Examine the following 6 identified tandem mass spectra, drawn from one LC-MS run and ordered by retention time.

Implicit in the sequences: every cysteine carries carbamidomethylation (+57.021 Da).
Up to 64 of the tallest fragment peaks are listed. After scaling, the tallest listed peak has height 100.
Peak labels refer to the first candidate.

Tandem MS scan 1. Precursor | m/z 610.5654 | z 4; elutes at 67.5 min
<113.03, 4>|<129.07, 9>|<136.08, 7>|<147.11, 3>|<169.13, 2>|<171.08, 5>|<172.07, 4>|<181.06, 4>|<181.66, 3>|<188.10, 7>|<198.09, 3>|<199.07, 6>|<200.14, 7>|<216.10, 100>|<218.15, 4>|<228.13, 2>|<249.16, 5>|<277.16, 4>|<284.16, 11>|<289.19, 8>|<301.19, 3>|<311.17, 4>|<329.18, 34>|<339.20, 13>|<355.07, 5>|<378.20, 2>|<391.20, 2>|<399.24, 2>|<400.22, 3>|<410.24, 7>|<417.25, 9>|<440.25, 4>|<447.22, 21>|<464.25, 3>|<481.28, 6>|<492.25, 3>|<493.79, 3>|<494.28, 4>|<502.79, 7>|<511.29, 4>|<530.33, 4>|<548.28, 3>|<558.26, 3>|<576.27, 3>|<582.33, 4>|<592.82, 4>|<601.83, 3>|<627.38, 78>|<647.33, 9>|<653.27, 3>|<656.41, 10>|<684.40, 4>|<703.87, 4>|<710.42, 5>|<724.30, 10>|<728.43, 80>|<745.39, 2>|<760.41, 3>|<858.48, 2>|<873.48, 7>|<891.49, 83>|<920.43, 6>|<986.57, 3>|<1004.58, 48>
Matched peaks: 493.79 -> y9-H2O++ | 502.79 -> y9++ | 647.33 -> y12++ | 653.27 -> b7 | 656.41 -> y6 | 703.87 -> y13++ | 724.30 -> b8 | 760.41 -> y14++ | 858.48 -> y16++ | 920.43 -> b10 | 1004.58 -> y9
Call: SAHAGNDAPVLLSSDPNHPAVITR (confidence 90%)
Chemical formula: C104H167N33O35; Monoisotopic mass: 2438.2302 Da; Protein's organism: Mycobacterium tuberculosis
Further peaks fit a co-eluting peptide: TNLYTPLQAAK (2+), giving 147.11 -> y1 | 216.10 -> b2 | 218.15 -> y2 | 289.19 -> y3 | 329.18 -> b3 | 417.25 -> y4 | 492.25 -> b4 | 530.33 -> y5 | 627.38 -> y6 | 728.43 -> y7 | 891.49 -> y8

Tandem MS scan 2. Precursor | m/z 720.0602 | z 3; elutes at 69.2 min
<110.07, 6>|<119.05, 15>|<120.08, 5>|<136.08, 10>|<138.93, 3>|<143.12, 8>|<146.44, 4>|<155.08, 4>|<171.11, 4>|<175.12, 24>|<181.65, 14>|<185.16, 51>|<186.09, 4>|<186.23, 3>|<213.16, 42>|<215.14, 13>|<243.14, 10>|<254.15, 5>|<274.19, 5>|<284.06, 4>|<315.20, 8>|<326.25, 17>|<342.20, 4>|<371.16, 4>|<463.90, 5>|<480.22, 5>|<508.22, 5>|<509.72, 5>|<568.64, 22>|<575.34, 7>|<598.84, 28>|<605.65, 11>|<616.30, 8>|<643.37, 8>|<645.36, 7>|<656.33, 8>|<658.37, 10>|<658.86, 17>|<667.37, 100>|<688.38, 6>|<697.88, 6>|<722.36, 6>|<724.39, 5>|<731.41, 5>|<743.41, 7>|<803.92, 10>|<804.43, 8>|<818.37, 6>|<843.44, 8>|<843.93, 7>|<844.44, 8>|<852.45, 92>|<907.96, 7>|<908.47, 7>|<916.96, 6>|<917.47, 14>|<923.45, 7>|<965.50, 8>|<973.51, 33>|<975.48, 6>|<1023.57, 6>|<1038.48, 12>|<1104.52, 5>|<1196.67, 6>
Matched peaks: 110.07 -> imm(H) | 175.12 -> y1 | 185.16 -> a2 | 213.16 -> b2 | 215.14 -> int(IT) | 243.14 -> int(LE) | 326.25 -> b3 | 342.20 -> int(VLE) | 371.16 -> int(PSAD) | 508.22 -> int(PSADH) | 598.84 -> y10++ | 643.37 -> y5 | 658.37 -> y11-H2O++ | 658.86 -> y11-NH3++ | 667.37 -> y11++ | 803.92 -> y14++ | 843.44 -> y15-H2O++ | 843.93 -> y15-NH3++ | 852.45 -> y15++ | 907.96 -> y16-H2O++ | 916.96 -> y16++ | 973.51 -> y17++ | 1196.67 -> y10
Call: IVLEPSADHPITIEPTNRR (confidence 90%)
Chemical formula: C94H156N28O30; Monoisotopic mass: 2157.1542 Da; Protein's organism: Mycobacterium tuberculosis

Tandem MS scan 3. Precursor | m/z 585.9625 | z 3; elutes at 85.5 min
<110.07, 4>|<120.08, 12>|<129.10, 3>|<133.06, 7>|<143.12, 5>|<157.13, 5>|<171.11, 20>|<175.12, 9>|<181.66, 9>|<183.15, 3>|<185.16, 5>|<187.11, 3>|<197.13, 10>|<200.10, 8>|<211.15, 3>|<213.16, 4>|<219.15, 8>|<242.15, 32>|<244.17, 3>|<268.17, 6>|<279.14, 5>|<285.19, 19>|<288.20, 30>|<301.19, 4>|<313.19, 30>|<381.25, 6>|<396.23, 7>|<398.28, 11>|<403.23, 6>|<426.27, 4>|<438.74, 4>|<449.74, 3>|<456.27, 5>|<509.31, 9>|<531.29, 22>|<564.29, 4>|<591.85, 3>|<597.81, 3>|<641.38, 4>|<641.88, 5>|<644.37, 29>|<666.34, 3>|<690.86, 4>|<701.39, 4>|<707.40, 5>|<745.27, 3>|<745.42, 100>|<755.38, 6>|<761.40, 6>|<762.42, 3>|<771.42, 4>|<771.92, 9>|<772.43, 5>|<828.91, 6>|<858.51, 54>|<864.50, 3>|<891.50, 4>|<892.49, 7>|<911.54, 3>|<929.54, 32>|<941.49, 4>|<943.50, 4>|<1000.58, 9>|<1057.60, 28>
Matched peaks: 110.07 -> imm(H) | 120.08 -> imm(F) | 129.10 -> y1-H2O | 219.15 -> a2 | 244.17 -> y2 | 301.19 -> y3 | 597.81 -> y10++ | 690.86 -> y12++ | 701.39 -> y6 | 755.38 -> y13++ | 828.91 -> y14++
Call: VFEGELNEHWTIGPK (confidence 90%)
Chemical formula: C81H118N20O24; Monoisotopic mass: 1754.8628 Da; Protein's organism: Mycobacterium tuberculosis
Further peaks fit a co-eluting peptide: LGAALTIQDLR (2+), giving 171.11 -> b2 | 175.12 -> y1 | 242.15 -> b3 | 288.20 -> y2 | 313.19 -> b4 | 403.23 -> y3 | 426.27 -> b5 | 531.29 -> y4 | 644.37 -> y5 | 745.42 -> y6 | 858.51 -> y7 | 929.54 -> y8 | 1000.58 -> y9 | 1057.60 -> y10

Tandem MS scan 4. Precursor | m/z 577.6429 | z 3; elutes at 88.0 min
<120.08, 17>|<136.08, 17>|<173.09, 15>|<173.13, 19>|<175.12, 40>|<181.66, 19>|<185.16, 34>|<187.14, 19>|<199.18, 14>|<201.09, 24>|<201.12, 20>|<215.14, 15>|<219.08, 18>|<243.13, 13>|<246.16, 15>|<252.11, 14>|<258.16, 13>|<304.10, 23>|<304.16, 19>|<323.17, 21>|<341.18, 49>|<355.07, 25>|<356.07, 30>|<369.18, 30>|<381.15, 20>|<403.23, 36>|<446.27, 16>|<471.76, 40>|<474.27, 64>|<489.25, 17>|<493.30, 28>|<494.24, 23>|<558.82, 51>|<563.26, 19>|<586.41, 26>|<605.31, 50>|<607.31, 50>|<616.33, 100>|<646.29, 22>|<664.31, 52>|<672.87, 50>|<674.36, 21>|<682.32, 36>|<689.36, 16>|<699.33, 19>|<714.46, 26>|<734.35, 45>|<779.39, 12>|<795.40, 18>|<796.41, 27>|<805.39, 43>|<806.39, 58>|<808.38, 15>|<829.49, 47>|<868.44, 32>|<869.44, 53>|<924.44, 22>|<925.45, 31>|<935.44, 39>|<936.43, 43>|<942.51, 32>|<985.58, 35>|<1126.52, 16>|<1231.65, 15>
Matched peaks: 304.10 -> int(DMG) | 369.18 -> b4-H2O | 493.30 -> y9++ | 558.82 -> y10++ | 586.41 -> y5 | 616.33 -> y11++ | 672.87 -> y12++ | 714.46 -> y6 | 829.49 -> y7 | 985.58 -> y9 | 1231.65 -> y11
Call: EGSLIDMGVDQGLIRK (confidence 90%)
Chemical formula: C73H127N21O25S; Monoisotopic mass: 1729.9033 Da; Protein's organism: Mycobacterium tuberculosis
Further peaks fit a co-eluting peptide: HNELSTLEAEMAVER (3+), giving 175.12 -> y1 | 252.11 -> b2 | 304.16 -> y2 | 381.15 -> b3 | 403.23 -> y3 | 474.27 -> y4 | 494.24 -> b4 | 605.31 -> y5 | 682.32 -> b6 | 734.35 -> y6 | 795.40 -> b7 | 805.39 -> y7 | 924.44 -> b8

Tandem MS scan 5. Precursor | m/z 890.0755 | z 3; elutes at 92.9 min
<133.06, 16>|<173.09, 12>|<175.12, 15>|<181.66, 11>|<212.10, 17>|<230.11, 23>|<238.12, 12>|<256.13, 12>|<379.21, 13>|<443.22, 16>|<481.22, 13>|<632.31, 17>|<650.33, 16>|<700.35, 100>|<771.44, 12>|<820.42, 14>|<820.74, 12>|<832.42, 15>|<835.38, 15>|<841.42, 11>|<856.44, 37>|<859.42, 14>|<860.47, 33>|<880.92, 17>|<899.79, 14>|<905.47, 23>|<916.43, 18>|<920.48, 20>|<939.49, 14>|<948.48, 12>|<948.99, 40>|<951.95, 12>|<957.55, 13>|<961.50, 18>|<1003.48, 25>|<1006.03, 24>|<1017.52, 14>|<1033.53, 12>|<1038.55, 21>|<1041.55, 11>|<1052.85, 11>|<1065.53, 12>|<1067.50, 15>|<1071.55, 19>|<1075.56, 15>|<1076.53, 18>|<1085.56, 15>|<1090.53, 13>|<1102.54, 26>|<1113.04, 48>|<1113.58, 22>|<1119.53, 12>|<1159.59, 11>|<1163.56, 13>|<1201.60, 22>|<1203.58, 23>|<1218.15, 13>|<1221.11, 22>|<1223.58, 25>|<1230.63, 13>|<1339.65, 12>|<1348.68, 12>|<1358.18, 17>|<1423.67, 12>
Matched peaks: 173.09 -> b2 | 175.12 -> y1 | 256.13 -> b3-H2O | 379.21 -> y3 | 700.35 -> y6 | 856.44 -> y8 | 880.92 -> y16++ | 916.43 -> y17++ | 951.95 -> y18++ | 1003.48 -> y9 | 1038.55 -> y10-CH4SO | 1102.54 -> y10 | 1201.60 -> y11
Call: ATTDFTEAANCADVVVM[Oxidation]GVPSHGFR (confidence 90%)
Chemical formula: C113H174N32O39S2; Monoisotopic mass: 2667.2057 Da; Protein's organism: Mycobacterium tuberculosis

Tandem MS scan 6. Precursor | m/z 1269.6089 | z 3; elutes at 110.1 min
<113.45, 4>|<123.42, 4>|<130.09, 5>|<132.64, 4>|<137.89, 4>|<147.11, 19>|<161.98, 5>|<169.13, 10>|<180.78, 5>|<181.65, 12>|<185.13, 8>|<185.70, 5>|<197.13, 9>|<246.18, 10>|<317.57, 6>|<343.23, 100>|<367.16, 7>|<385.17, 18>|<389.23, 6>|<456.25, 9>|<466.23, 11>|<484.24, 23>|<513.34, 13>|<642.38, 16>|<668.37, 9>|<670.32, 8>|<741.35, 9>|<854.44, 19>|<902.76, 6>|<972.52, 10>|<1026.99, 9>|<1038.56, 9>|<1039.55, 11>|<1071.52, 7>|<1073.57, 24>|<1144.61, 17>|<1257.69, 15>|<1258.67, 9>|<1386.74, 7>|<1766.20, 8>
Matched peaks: 130.09 -> y1-NH3 | 147.11 -> y1 | 169.13 -> int(PV-CO) | 185.13 -> b2 | 197.13 -> int(PV) | 246.18 -> y2 | 343.23 -> y3 | 385.17 -> int(PGTE) | 484.24 -> int(PGTEV) | 513.34 -> y5 | 642.38 -> y6 | 670.32 -> int(PGTEVW) | 972.52 -> y9 | 1038.56 -> b10 | 1073.57 -> y10 | 1144.61 -> y11 | 1257.69 -> y12 | 1386.74 -> y13
Call: IALPGTEVWAIDGDGCFQM[Oxidation]TNQELATCAVEGIPVK (confidence 90%)
Chemical formula: C165H260N42O55S3; Monoisotopic mass: 3805.8001 Da; Protein's organism: Mycobacterium tuberculosis

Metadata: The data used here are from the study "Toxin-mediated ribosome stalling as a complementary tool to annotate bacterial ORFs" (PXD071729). Taxon: Mycobacterium tuberculosis H37Rv. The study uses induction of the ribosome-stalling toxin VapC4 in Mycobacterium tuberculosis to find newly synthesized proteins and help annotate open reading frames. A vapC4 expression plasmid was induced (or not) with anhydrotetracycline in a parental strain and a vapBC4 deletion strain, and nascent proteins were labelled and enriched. The proteins were cleaved with trypsin. What were the spectra measured on? Orbitrap Eclipse.